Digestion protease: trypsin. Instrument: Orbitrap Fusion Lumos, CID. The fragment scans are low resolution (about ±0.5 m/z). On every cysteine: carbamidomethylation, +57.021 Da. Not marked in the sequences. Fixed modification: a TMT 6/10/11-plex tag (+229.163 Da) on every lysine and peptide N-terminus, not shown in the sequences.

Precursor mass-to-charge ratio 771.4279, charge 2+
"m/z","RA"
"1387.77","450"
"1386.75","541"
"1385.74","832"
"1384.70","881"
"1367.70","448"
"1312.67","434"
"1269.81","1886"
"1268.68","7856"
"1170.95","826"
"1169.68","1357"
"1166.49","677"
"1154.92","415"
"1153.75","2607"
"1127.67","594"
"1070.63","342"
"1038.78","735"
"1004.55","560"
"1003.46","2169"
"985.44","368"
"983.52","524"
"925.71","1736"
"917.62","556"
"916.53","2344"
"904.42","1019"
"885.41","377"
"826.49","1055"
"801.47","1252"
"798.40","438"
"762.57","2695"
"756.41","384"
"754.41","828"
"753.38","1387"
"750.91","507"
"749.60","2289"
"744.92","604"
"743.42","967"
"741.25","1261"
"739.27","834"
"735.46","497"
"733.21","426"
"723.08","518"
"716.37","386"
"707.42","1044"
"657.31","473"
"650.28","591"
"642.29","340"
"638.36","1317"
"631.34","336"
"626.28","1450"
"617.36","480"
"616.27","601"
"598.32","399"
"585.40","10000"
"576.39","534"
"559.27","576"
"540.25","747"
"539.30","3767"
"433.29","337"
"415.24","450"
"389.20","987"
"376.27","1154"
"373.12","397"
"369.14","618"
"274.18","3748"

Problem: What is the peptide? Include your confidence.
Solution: GQGSGPIVLDDVR
ID confidence: secure

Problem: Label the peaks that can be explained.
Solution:
274.18	y(2)+
389.20	y(3)+
617.36	y(5)+
716.37	y(6)+
983.52	y(9)+
1070.63	y(10)+
1127.67	y(11)+
415.24	b(2)+
559.27	b(4)+
616.27	b(5)+
826.49	b(7)+
1038.78	b(9)+
1153.75	b(10)+
1268.68	b(11)+
1367.70	b(12)+
598.32	b(5)-H2O+
762.57	p-H2O++
1154.92	b(10)+ isotope
1269.81	b(11)+ isotope

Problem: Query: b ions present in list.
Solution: b2, b4, b5, b7, b9, b10, b11 and b12.

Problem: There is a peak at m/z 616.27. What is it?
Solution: The signal at m/z 616.27 corresponds to b(5)+, namely the first 5 residues (GQGSG), charge 1+.